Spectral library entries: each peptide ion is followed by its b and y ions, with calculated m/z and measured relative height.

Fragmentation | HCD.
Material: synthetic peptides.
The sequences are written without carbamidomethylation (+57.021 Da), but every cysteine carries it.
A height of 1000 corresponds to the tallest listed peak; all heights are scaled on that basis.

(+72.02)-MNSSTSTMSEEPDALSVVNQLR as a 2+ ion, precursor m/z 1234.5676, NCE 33
1211.674:1000 y11;
815.473:414 y7;
530.305:333 y4;
629.373:307 y5;
999.595:287 y9;
1340.717:255 y12;
1556.792:248 y14;
175.119:169 y1;
928.557:144 y8;
288.203:124 y2;
728.441:102 y6;
1469.759:87 y13;
416.262:84 y3;
1114.621:47 y10;
318.112:29 b2

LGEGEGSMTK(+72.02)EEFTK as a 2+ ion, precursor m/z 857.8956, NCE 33
853.430:1000 y6;
1229.572:926 y10;
954.478:626 y7;
147.113:527 y1;
1172.550:397 y9;
1358.614:316 y11;
1085.518:301 y8;
171.113:299 b2;
357.177:296 b4;
1415.636:277 y12;
653.314:265 y5;
524.271:261 y4;
248.160:251 y2;
395.229:236 y3;
300.155:226 b3

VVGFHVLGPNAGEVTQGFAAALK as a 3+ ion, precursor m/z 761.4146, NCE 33
906.504:1000 y9;
906.520:1000 b9;
677.398:913 y7;
1277.664:504 b13;
752.445:466 b7;
809.467:404 b8;
1005.573:381 y10;
805.457:367 y8;
639.361:359 b6;
540.293:308 b5;
402.271:260 y4;
147.113:251 y1;
260.197:243 y2;
473.308:234 y5;
331.234:233 y3;
1020.562:221 b10;
1148.621:193 b12;
574.814:184 b12++;
1191.637:161 y12;
199.144:156 b2;
546.303:153 b11++;
510.785:150 b10++;
1091.600:150 b11;
620.377:131 y6;
1376.717:115 y14;
1376.732:115 b14;
1134.615:104 y11;
1262.674:79 y13;
256.166:57 b3;
403.232:55 y8++;
403.234:55 b4;
503.290:52 y10++;
453.756:40 y9++;
453.763:40 b9++;
976.505:40 b20++;
940.986:32 b19++;
596.322:22 y12++

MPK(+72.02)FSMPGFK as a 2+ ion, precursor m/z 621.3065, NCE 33
555.786:1000 y9++;
448.255:775 y4;
813.396:568 y7;
1013.512:374 y8;
429.217:335 b3;
666.328:254 y6;
1110.565:240 y9;
147.113:177 y1;
663.317:103 b5;
294.181:89 y2;
579.296:88 y5;
351.203:79 y3;
229.101:44 b2;
507.260:40 y8++;
794.358:36 b6;
576.285:31 b4;
948.432:30 b8;
548.254:11 b9++